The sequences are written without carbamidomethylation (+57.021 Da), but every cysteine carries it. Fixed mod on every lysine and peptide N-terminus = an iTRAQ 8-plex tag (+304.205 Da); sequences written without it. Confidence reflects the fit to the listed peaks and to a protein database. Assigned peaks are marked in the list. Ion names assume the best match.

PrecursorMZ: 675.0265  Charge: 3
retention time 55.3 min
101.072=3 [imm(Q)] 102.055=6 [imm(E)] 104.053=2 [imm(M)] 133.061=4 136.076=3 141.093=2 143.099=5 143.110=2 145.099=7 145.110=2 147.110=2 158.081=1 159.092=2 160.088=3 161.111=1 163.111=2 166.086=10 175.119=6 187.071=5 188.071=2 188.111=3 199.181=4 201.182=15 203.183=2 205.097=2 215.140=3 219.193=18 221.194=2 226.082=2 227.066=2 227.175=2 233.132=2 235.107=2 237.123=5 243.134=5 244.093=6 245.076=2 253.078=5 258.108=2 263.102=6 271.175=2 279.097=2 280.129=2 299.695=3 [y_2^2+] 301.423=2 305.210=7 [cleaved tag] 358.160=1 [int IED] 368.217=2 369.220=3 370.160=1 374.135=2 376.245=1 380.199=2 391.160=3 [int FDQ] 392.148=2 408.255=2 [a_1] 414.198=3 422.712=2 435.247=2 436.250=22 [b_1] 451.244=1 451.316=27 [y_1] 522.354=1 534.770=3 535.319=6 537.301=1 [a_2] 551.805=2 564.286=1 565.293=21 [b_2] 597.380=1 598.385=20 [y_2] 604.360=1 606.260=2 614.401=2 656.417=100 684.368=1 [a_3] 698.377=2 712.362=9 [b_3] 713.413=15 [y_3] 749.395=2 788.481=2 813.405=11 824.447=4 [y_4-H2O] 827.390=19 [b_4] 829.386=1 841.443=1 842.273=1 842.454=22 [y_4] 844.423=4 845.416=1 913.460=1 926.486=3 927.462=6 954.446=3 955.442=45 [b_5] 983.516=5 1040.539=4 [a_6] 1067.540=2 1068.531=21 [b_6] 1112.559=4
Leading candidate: MEFDQLIEDFK
Confidence: 0.99
Chemical formula: C78[13C]14H143N19[15N]2O27S
Calculated mass: 2022.0593 Da
Precursor error: -0.8 ppm
Explained intensity: 43%
Order not fixed by the main ion series: none

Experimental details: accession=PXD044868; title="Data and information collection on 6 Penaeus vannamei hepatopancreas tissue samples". Sample: Penaeus vannamei. Recorded for this sample: material: hepatopancreas; treatment: white spot syndrome virus infection; time: 12 h post infection. For digestion, trypsin was used. Measurements were performed with Q Exactive HF as the instrument.